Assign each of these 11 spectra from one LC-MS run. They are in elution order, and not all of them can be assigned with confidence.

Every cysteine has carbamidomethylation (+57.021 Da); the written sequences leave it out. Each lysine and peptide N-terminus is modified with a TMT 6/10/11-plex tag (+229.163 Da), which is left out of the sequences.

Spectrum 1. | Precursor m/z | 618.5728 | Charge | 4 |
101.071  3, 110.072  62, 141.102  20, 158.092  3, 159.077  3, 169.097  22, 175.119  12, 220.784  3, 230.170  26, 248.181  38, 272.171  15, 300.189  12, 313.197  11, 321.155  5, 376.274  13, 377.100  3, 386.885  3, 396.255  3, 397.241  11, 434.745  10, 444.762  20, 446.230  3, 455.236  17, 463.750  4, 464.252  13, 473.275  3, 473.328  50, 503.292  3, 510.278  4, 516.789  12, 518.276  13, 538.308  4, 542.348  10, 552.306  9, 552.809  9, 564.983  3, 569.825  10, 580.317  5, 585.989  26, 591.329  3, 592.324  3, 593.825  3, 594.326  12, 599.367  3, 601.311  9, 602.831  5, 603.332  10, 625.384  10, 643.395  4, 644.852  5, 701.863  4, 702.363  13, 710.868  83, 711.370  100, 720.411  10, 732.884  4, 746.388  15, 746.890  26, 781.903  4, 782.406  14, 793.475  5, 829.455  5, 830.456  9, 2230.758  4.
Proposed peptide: KEGDGSATTDAAPATS(+79.97)PK
P(correct): 95%
Modifications: phosphorylation on S16 | Precursor error: +2.4 ppm | Intensity explained: 49%
Fragment assignments: [(230.17, "tag ion"), (376.27, "y1"), (444.76, "b4 2+"), (446.23, "y6-H2O 2+"), (455.24, "y6 2+"), (473.28, "b5 2+"), (473.33, "y2"), (516.79, "b6 2+"), (542.35, "y3-H3PO4"), (552.31, "b7 2+"), (552.81, "b7 2+ M+1"), (593.83, "b8-H2O 2+"), (602.83, "b8 2+"), (643.40, "y4-H3PO4"), (701.86, "b10-H2O 2+"), (710.87, "b10 2+"), (711.37, "b10 2+ M+1"), (746.39, "b11 2+"), (746.89, "b11 2+ M+1"), (781.90, "b12 2+")]

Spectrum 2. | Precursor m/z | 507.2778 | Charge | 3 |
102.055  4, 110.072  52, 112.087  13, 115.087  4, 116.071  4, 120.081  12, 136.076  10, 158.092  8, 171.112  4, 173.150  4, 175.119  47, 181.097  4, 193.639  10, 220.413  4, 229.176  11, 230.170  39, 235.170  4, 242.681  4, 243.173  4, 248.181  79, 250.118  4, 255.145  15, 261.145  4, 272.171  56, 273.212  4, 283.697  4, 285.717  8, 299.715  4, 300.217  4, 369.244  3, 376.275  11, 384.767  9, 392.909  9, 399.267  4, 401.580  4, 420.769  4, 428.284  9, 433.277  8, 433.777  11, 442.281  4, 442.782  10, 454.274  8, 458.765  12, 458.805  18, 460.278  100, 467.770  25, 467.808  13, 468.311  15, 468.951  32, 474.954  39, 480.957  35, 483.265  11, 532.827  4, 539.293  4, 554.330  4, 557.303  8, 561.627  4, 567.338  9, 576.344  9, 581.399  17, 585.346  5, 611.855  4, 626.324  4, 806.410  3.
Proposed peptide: RVLPTS(+79.97)PTSPR
P(correct): 80%
Alternatives: RVLPT(+79.97)SPTSPR [15%]
Fragment assignments (best match): [(112.09, "imm. R-NH3"), (158.09, "y1-NH3"), (175.12, "y1"), (193.64, "b1 2+"), (230.17, "tag ion"), (243.17, "b2 2+"), (255.15, "y2-NH3"), (272.17, "y2"), (299.72, "b3 2+"), (433.28, "b6-H3PO4 2+"), (468.31, "b2-NH3"), (539.29, "y5-H2O"), (557.30, "y5"), (581.40, "b3-NH3"), (626.32, "y6-H3PO4")]

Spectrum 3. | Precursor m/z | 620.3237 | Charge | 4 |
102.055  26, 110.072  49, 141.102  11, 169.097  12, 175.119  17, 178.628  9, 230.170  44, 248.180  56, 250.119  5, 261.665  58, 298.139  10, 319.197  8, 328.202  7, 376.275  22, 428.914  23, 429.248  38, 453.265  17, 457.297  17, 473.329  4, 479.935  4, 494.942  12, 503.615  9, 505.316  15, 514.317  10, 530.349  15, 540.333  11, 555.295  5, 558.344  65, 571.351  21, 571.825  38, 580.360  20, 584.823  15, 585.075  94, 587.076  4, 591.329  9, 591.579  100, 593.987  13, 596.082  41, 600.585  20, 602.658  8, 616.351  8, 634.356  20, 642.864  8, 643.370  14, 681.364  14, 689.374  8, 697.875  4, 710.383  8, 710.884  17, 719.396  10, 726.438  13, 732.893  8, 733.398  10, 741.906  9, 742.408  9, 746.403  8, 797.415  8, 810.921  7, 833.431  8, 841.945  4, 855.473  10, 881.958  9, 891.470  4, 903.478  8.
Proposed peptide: GLGTPAEATS(+79.97)PPRPRPGPTGPR
P(correct): 75%
Alternatives: GLGTPAEAT(+79.97)SPPRPRPGPTGPR [15%]
Fragment assignments (best match): [(102.06, "imm. E"), (175.12, "y1"), (230.17, "tag ion"), (428.91, "y12 3+"), (457.30, "b3"), (530.35, "a4"), (540.33, "b4-H2O"), (558.34, "b4"), (634.36, "y12-NH3 2+"), (642.86, "y12 2+"), (681.36, "y7"), (726.44, "b6"), (855.47, "b7")]

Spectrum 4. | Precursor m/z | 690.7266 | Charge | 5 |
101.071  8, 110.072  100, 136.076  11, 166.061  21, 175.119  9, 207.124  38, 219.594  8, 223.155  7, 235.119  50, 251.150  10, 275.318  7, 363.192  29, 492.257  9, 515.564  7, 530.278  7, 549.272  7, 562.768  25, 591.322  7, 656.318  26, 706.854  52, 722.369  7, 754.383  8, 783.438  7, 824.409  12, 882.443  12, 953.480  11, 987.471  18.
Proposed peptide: EGGGGS(+79.97)PAYHLPHPHPHPPQHAQYVGPYR
P(correct): 90%
Modifications: phosphorylation on S6 | Precursor error: -7.0 ppm | Intensity explained: 82%
Fragment assignments: [(101.07, "imm. Q"), (110.07, "imm. H"), (136.08, "imm. Y"), (175.12, "y1"), (207.12, "internal PH-CO"), (223.16, "internal HL-CO"), (235.12, "internal PH"), (251.15, "internal HL"), (492.26, "y4"), (530.28, "b4"), (562.77, "b10-H3PO4 2+"), (591.32, "y5"), (656.32, "b6-H3PO4"), (706.85, "y12 2+"), (754.38, "y6"), (824.41, "b8-H3PO4"), (882.44, "y7"), (953.48, "y8"), (987.47, "b9-H3PO4")]

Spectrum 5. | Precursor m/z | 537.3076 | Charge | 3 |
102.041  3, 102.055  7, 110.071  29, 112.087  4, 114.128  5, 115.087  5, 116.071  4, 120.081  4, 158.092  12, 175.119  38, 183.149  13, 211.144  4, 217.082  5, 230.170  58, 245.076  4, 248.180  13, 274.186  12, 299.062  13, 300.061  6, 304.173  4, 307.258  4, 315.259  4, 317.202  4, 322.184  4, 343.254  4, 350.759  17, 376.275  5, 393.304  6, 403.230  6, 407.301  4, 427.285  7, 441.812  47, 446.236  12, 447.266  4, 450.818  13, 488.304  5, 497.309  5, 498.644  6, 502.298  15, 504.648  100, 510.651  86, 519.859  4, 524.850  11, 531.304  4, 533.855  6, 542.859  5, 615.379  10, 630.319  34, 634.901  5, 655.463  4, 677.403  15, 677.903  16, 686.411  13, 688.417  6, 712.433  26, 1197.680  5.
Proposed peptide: LKLS(+79.97)PSPSSR
P(correct): 98%
Modifications: phosphorylation on S4 | Precursor error: +0.2 ppm | Intensity explained: 45%
Fragment assignments: [(112.09, "imm. R-NH3"), (158.09, "y1-NH3"), (175.12, "y1"), (230.17, "tag ion"), (315.26, "a1"), (343.25, "b1"), (350.76, "b2 2+"), (407.30, "b3 2+"), (441.81, "b4-H3PO4 2+"), (446.24, "y4"), (504.65, "parent-H3PO4 3+"), (531.30, "parent-H2O 3+"), (533.86, "b6-H3PO4 2+"), (630.32, "y6")]

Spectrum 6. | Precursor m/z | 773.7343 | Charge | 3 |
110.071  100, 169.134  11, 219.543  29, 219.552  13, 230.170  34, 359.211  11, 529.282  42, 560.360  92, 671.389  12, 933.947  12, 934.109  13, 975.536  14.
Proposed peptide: ETS(+79.97)PISSHPVTWQPSK
P(correct): 70%
Alternatives: ET(+79.97)SPISSHPVTWQPSK [10%]; ETSPISS(+79.97)HPVTWQPSK [5%]; ETSPIS(+79.97)SHPVTWQPSK [5%]
Fragment assignments (best match): [(110.07, "imm. H"), (230.17, "tag ion"), (359.21, "b1"), (529.28, "b3-H3PO4"), (560.36, "y3"), (671.39, "y4-NH3"), (975.54, "y6")]

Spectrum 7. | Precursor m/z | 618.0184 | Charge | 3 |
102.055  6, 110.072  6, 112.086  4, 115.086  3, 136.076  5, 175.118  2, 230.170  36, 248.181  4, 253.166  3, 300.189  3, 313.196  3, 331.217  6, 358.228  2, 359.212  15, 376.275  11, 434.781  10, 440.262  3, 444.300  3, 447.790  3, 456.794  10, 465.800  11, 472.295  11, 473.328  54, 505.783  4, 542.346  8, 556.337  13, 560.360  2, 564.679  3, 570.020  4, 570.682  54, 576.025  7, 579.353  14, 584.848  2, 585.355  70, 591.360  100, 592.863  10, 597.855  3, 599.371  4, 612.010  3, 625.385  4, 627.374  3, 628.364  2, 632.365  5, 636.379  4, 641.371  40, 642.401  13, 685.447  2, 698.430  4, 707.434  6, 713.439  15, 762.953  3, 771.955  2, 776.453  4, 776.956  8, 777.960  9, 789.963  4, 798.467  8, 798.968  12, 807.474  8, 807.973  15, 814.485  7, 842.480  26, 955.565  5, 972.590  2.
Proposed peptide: ELLGAELRT(+79.97)SPK
P(correct): 60%
Alternatives: ELLGAELRTS(+79.97)PK [35%]
Fragment assignments (best match): [(102.06, "imm. E"), (112.09, "imm. R-NH3"), (230.17, "tag ion"), (331.22, "a1"), (359.21, "b1"), (376.28, "y1"), (444.30, "a2"), (456.79, "y6-H3PO4 2+"), (472.30, "b2"), (473.33, "y2"), (505.78, "y6 2+"), (542.35, "y3-H2O"), (556.34, "b8 2+"), (560.36, "y3"), (585.36, "parent-H3PO4 3+"), (597.86, "b9-H3PO4 2+"), (612.01, "parent-H2O 3+"), (641.37, "b10-H3PO4 2+"), (642.40, "b4"), (685.45, "a5"), (698.43, "y11-H3PO4 2+"), (713.44, "b5"), (814.49, "a6"), (842.48, "b6"), (955.57, "b7")]

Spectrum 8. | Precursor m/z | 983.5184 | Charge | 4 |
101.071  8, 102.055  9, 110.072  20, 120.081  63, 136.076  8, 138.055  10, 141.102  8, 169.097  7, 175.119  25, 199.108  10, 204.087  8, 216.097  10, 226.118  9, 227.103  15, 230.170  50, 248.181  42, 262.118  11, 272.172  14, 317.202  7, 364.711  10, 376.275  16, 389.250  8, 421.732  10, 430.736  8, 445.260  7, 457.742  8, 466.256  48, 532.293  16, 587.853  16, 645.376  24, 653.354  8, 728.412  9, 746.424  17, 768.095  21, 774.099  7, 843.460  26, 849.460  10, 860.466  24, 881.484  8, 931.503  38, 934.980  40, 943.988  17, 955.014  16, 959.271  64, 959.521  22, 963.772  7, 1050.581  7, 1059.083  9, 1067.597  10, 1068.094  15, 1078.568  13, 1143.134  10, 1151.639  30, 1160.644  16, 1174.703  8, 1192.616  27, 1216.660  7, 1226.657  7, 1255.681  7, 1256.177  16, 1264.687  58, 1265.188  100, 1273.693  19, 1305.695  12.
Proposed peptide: SQSLTNAFNLPEPAPPRPSLS(+79.97)QDEVKAETIR
P(correct): 55%
Alternatives: SQSLTNAFNLPEPAPPRPS(+79.97)LSQDEVKAETIR [40%]
Fragment assignments (best match): [(101.07, "imm. Q"), (102.06, "imm. E"), (120.08, "imm. F"), (175.12, "y1"), (230.17, "tag ion"), (317.20, "b1"), (389.25, "y3"), (445.26, "b2"), (532.29, "b3"), (587.85, "y8 2+"), (645.38, "b4"), (728.41, "b5-H2O"), (746.42, "b5"), (860.47, "b6"), (931.50, "b7"), (1050.58, "a8"), (1067.60, "y17-H3PO4 2+"), (1068.09, "y17-H3PO4 2+ M+1"), (1078.57, "b8"), (1151.64, "y19-H3PO4 2+"), (1174.70, "y8"), (1192.62, "b9"), (1264.69, "y21-H3PO4 2+"), (1265.19, "y21-H3PO4 2+ M+1"), (1305.70, "b10")]

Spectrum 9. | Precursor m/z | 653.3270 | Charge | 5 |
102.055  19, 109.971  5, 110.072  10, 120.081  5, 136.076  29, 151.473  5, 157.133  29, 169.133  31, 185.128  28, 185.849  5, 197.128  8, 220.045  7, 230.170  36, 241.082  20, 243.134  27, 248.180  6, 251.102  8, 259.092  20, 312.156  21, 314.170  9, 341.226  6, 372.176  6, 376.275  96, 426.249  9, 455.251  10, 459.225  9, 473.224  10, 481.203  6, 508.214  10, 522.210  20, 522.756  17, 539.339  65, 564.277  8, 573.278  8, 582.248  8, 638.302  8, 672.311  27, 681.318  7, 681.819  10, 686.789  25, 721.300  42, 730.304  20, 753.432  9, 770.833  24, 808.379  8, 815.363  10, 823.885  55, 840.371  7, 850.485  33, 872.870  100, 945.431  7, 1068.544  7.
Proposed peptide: EHS(+79.97)NEHVTESVADLLALEEPVDYK
P(correct): 99%
Modifications: phosphorylation on S3 | Precursor error: +4.2 ppm | Intensity explained: 84%
Fragment assignments: [(102.06, "imm. E"), (110.07, "imm. H"), (136.08, "imm. Y"), (157.13, "internal LA-CO"), (169.13, "internal PV-CO"), (185.13, "internal LA"), (197.13, "internal PV"), (230.17, "tag ion"), (241.08, "internal EE-H2O"), (243.13, "internal LE"), (259.09, "internal EE"), (312.16, "internal PVD"), (314.17, "internal ALE"), (372.18, "internal LEE"), (376.28, "y1"), (473.22, "b6-H3PO4 2+"), (522.21, "b6 2+"), (522.76, "b7-H3PO4 2+"), (539.34, "y2"), (573.28, "b8-H3PO4 2+"), (582.25, "b13 3+"), (681.32, "b16 3+"), (686.79, "b9 2+"), (721.30, "b10-H2O 2+"), (730.30, "b10 2+"), (753.43, "y4"), (770.83, "b11-H2O 2+"), (808.38, "b5-H3PO4"), (815.36, "b12 2+"), (823.89, "b13-H3PO4 2+"), (850.49, "y5"), (872.87, "b13 2+"), (945.43, "b6-H3PO4")]

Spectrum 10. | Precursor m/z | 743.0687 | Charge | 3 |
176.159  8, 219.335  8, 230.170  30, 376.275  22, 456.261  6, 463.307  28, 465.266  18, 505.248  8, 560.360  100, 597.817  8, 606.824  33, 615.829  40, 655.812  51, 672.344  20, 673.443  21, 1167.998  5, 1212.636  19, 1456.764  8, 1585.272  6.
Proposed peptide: S(+79.97)LDRLDSVDMLLPSK
P(correct): 90%
Alternatives: SLDRLDS(+79.97)VDMLLPSK [10%]
Modifications: phosphorylation on S1 | Precursor error: +4.8 ppm | Intensity explained: 79%
Fragment assignments (best match): [(230.17, "tag ion"), (376.28, "y1"), (456.26, "b6-H3PO4 2+"), (463.31, "y2"), (505.25, "b6 2+"), (560.36, "y3"), (606.82, "b9-H3PO4 2+"), (655.81, "b9 2+"), (672.34, "b10-H3PO4 2+"), (673.44, "y4"), (1212.64, "b9-H3PO4"), (1456.76, "b11-H3PO4")]

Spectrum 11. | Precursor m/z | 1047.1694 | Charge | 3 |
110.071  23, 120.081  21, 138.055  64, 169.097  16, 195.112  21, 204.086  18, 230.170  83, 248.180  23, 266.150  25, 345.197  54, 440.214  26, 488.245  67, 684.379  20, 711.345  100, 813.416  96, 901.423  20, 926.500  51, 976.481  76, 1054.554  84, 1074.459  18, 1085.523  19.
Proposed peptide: DPLEEIQPLNDLDESQPPAPGS(+79.97)PESR
P(correct): 90%
Modifications: phosphorylation on S22 | Precursor error: +8.5 ppm | Intensity explained: 80%
Fragment assignments: [(169.10, "internal PA"), (195.11, "internal PP"), (230.17, "tag ion"), (266.15, "internal PPA"), (345.20, "b1"), (440.21, "y9-H3PO4 2+"), (488.25, "y4"), (684.38, "b4"), (711.35, "y7-H3PO4"), (813.42, "b5"), (926.50, "b6"), (976.48, "y10-H3PO4"), (1054.55, "b7"), (1074.46, "y10")]

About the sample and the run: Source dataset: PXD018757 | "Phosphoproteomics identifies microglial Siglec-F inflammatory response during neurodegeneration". Taxonomy: Mus musculus. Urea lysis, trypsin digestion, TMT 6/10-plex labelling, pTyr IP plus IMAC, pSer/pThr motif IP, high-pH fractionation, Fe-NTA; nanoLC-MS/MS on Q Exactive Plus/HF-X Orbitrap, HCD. Recorded for this sample: method: TMT labelled, phosphopeptide enrichment, LC-MS/MS. Proteins were digested with trypsin. These are HCD spectra.